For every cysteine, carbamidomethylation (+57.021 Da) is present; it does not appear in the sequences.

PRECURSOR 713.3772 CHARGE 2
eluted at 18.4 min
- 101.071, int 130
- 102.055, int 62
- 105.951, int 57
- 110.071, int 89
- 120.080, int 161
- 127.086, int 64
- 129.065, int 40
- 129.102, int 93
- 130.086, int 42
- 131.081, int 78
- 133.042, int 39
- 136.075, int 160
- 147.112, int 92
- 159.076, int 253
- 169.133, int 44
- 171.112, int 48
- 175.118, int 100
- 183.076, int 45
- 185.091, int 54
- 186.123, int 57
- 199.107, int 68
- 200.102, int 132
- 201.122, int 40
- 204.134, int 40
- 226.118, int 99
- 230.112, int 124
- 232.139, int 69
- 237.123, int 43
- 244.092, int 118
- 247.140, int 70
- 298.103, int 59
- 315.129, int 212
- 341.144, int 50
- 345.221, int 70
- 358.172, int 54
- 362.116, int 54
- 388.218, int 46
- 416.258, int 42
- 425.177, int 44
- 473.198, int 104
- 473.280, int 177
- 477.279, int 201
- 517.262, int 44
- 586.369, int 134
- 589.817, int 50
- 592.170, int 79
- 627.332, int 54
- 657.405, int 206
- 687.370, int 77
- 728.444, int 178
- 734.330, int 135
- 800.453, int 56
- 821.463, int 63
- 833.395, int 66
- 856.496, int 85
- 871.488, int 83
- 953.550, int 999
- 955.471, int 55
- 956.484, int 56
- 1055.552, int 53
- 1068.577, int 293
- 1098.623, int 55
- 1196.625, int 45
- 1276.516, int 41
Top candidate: SAAQDPQAALGALGR 0.99
Chemical formula: C59H100N20O21
Explained intensity: 63%
Cleavages seen: 13 of 14
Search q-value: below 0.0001
Measured neutral mass: 1424.740 Da
Marked peaks: {"immonium Q": 101.071, "int(GA)": 129.065, "a2": 131.081, "b2": 159.076, "int(LG)": 171.112, "y1": 175.118, "int(AQ)": 200.102, "int(PQ)": 226.118, "b3": 230.112, "y2": 232.139, "int(QD)": 244.092, "int(AQD)": 315.129, "b4-NH3": 341.144, "y3": 345.221, "b4": 358.172, "y4": 416.258, "b5": 473.198, "y5": 473.280, "y10++": 477.279, "y6": 586.369, "y12-H2O++": 589.817, "y7": 657.405, "y8": 728.444, "y9": 856.496, "y10": 953.550, "y11": 1068.577, "y12": 1196.625}

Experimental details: Organism(s): Canis lupus lupus. Recorded for this sample: material: periodontal ligament stem cells. Cleavage enzyme: trypsin. Note that the instrument was Q Exactive.